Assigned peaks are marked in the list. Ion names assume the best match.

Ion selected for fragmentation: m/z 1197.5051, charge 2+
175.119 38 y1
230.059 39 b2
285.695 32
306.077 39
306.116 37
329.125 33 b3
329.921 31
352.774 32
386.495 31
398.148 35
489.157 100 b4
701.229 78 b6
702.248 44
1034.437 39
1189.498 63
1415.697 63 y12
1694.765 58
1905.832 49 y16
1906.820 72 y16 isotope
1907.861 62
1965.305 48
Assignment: C(+57.02)S(-18.01)VC(+57.02)PDYDLC(+57.02)SVC(+57.02)EGKGLHR
How sure: speculative
Next best: none
Neutral mass: 2392.996 Da

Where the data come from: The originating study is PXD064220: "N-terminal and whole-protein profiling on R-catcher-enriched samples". The sample under study is from Homo sapiens. Recorded for this sample: material: cell line lysate, R-catcher-enriched proteins; treatment: R-catcher pull-down (N-terminal arginylation binder); extract: whole-protein tryptic digest, high-pH RPLC fractionated; fraction: high-pH fraction 12. Digest: trypsin. Recorded with HCD fragmentation (instrument: Q Exactive).